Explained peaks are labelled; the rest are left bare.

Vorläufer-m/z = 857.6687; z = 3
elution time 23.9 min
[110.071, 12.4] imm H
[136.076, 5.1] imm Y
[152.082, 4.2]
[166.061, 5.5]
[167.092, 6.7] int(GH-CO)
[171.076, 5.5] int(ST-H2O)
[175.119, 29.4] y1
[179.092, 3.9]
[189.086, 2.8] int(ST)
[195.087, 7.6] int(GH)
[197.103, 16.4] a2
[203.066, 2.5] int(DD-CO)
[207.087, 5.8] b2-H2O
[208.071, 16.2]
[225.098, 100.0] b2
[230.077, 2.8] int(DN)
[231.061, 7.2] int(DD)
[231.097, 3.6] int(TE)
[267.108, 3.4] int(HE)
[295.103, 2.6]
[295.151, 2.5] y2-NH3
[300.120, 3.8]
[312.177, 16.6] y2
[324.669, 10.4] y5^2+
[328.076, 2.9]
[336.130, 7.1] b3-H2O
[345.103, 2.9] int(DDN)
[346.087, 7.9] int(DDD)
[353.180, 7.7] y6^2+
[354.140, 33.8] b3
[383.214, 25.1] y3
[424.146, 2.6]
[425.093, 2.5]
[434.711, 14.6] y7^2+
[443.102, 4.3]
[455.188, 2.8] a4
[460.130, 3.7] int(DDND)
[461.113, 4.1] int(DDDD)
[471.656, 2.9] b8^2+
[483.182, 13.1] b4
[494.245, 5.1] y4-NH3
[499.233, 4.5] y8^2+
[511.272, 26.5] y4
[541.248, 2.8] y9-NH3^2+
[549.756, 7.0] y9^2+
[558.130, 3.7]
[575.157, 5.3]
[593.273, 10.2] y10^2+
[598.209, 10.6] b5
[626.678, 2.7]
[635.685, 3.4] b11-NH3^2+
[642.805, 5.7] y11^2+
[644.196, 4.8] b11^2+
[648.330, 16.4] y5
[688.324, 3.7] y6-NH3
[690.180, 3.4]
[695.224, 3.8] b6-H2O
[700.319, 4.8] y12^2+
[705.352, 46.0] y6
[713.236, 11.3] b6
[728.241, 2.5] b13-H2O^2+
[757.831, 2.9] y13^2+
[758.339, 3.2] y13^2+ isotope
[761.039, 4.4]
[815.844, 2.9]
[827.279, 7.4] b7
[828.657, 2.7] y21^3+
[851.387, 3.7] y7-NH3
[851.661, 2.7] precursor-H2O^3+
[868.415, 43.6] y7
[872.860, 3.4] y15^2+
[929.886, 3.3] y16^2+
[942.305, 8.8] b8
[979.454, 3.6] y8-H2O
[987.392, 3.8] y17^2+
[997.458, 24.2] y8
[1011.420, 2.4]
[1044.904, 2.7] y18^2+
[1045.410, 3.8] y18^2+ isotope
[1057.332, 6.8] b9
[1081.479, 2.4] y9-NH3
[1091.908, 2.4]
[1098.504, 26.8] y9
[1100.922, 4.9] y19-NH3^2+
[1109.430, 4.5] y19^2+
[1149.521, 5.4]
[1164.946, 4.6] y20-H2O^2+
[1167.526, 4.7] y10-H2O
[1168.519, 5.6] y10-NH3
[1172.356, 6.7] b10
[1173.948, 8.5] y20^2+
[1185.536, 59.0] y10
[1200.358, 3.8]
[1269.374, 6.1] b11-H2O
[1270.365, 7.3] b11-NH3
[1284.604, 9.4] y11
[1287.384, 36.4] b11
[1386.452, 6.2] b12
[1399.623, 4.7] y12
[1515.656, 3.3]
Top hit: SHEEDDNDDDDVSTEYGHQAHR (99%)
PTMs: none | Cleavages seen: 21 of 21 | Source protein: Sarcoplasmic reticulum histidine-rich calcium-binding protein (HRC, P23327) | Organism: Homo sapiens | Order taken from the database: none

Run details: Organism: Homo sapiens. Sample conditions: clinical group: histologically normal; time: adult; material: heart; extract: SDS-PAGE gel protein fractionation; method: gel fractionation, LTQ Orbitrap Elite; fraction: 08. Proteins were cut into peptides with trypsin. Fragmentation | HCD.